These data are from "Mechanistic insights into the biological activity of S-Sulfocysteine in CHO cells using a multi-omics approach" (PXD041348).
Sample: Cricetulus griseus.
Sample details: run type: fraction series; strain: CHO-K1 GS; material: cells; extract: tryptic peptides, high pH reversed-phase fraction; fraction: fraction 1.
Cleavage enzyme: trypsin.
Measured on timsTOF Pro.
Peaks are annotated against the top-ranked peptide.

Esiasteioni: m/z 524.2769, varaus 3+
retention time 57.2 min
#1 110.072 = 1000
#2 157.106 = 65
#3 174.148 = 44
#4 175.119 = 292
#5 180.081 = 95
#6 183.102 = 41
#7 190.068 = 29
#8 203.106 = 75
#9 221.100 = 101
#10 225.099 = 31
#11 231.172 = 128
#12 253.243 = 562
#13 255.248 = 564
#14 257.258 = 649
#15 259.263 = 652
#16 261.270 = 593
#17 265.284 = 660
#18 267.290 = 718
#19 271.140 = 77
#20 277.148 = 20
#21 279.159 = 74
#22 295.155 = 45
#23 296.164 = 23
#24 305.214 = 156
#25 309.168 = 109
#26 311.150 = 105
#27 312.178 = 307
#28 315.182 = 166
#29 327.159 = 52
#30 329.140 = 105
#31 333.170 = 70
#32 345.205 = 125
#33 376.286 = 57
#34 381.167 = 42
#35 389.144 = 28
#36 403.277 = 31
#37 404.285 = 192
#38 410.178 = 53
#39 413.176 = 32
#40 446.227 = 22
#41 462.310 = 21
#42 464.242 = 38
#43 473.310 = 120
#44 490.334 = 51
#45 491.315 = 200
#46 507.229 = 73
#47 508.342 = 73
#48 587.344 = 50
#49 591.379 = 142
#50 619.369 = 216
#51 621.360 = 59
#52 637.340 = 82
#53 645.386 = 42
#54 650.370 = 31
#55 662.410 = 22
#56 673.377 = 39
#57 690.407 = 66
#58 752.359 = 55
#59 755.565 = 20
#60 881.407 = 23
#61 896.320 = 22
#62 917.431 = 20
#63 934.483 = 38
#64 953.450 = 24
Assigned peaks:
mz,ion
110.07,H immonium
312.18,y2
175.12,y1
619.37,b3
491.32,b2
404.29,b1
305.21,intact tag
591.38,a3
473.31,b2-H2O
637.34,y5
507.23,y4-NH3
690.41,b4
376.29,a1
752.36,y6
410.18,y3-NH3
295.16,y2-NH3
673.38,b4-NH3
934.48,b6
881.41,y7
662.41,a4
Peptide: [+304.2071]-VSQAEDIPDHR
ID confidence: 99%
Mods: a TMTpro tag on the N-terminus
Molecular formula: C60[13C]7H108N18[15N]2O23
Bond coverage: 8 of 10
Neutral mass: 1569.809 Da